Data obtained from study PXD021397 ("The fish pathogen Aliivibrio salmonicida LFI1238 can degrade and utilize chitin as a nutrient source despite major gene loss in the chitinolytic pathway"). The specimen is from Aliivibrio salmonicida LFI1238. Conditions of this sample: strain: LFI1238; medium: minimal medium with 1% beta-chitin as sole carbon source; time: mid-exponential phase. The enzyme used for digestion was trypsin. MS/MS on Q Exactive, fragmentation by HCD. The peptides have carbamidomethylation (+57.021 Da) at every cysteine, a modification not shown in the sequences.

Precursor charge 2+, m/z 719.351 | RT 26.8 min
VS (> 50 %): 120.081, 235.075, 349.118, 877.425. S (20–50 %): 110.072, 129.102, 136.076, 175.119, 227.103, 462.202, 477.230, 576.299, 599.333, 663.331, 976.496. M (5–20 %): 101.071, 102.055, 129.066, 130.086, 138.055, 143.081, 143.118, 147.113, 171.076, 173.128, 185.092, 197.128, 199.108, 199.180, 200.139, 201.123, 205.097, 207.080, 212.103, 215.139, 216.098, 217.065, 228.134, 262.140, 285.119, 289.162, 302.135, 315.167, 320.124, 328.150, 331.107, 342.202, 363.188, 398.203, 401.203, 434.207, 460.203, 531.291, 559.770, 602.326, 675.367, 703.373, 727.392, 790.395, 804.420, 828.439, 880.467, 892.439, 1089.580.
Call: M(ox)SNLVSDVVNTDK
P(correct): 99%
PTMs: oxidation on M1
Intensity explained: 55%
Cleavages seen: 11 of 12
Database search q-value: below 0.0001
Precursor neutral mass: 1436.687 Da
Residues the ladder does not order: M1-S2
Assignments: 147.113 = y1; 262.140 = y2; 363.188 = y3; 477.230 = y4; 576.299 = y5; 675.367 = y6; 790.395 = y7; 877.425 = y8; 976.496 = y9; 1089.580 = y10; 235.075 = b2; 349.118 = b3; 462.202 = b4; 129.102 = y1-H2O; 130.086 = y1-NH3; 460.203 = y4-NH3; 171.076 = b2-CH4SO; 217.065 = b2-H2O; 285.119 = b3-CH4SO; 331.107 = b3-H2O; 398.203 = b4-CH4SO; 207.080 = a2; 434.207 = a4; 200.139 = internal-NL-CO; 216.098 = internal-NT; 228.134 = internal-NL; 302.135 = internal-VSD; 315.167 = internal-SNL; 401.203 = internal-VSDV